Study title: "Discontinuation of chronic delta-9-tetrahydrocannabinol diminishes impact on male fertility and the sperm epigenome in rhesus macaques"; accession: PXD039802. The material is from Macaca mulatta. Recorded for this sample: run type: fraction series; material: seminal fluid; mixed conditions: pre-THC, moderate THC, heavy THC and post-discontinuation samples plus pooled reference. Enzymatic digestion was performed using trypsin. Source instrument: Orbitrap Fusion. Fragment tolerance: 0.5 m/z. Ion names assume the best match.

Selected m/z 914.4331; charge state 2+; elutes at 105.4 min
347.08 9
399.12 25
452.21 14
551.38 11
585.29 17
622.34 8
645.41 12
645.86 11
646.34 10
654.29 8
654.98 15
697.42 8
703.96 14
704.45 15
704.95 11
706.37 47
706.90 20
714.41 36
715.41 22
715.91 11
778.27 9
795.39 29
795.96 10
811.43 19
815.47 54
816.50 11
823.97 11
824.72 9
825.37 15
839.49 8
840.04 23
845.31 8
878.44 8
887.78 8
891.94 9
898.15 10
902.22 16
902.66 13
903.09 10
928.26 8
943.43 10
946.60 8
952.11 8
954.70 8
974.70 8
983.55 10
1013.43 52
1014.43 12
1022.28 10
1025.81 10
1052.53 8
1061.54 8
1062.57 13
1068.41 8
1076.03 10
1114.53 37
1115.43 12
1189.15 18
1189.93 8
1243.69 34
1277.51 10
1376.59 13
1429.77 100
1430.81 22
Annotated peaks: [(399.12, "y3 +C[+57.0215]GY"), (585.29, "y5 +SV"), (845.31, "y7 +ME"), (1013.43, "y9 +PA"), (1114.53, "y10 +T"), (1277.51, "y11 +Y"), (1376.59, "y12 +V"), (452.21, "b1 +[+304.2071]-F"), (551.38, "b2 +V"), (714.41, "b3 +Y"), (815.47, "b4 +T"), (983.55, "b6 +PA"), (1243.69, "b8 +ME"), (1429.77, "b10 +SV"), (715.41, "b3 isotope"), (816.50, "b4 isotope"), (1014.43, "y9 isotope"), (1115.43, "y10 isotope"), (1430.81, "b10 isotope")]
Putative peptide: [+304.2071]-FVYTPAMESVC[+57.0215]GY, 99%
Modified residues: a TMTpro tag on the N-terminus and carbamidomethylation on C11 | Calculated mass: 1826.8544 Da | Error: -1.5 ppm | Intensity explained: 48% | Bonds covered: 7 of 12 | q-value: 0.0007 | Protein: Metalloproteinase inhibitor 1 (TIMP1, Q95KL9) | Protein positions: 83-95 | Observed mass: 1826.852 Da | Termini: one end was not made by the enzyme | Order taken from the database: P5-A6, M7-E8, S9-V10, C11-Y13